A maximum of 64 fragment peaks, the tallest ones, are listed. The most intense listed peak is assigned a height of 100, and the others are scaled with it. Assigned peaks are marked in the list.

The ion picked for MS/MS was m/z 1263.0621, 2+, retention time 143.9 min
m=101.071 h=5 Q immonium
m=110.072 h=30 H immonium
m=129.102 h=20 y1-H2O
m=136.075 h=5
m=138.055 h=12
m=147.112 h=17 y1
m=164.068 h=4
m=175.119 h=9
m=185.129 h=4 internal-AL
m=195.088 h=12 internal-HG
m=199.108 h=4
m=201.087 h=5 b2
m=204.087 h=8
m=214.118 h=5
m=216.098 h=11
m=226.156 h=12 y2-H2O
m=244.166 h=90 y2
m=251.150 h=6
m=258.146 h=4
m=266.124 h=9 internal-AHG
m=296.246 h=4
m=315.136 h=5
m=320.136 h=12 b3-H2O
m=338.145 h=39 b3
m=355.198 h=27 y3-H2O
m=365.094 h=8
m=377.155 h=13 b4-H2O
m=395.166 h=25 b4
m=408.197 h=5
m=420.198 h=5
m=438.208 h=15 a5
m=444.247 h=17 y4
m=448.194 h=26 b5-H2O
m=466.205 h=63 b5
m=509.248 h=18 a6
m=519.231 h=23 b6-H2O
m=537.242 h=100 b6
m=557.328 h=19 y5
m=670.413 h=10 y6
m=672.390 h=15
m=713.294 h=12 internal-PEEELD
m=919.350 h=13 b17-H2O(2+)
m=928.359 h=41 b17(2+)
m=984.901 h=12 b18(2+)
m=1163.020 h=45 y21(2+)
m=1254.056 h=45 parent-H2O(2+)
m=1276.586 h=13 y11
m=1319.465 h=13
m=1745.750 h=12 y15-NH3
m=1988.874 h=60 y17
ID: EAHGAAPEEELDEC(+45.99)EQALLAEPK, probability 0.99
Theoretical neutral mass: 2524.1098 Da
Explained intensity: 88%
Cleavages seen: 11 of 22
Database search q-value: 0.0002
Measured neutral mass: 2524.110 Da

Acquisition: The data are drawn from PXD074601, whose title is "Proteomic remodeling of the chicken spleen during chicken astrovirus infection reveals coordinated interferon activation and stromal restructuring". Species: Gallus gallus. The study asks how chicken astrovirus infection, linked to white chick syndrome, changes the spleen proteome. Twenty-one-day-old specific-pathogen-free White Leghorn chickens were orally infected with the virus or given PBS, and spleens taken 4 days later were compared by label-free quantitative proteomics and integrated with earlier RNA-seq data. The sample: strain: specific-pathogen-free White Leghorn; material: spleen; time: 4 days post-infection. Enzyme used for proteolysis: trypsin. The measurements were made on Q Exactive.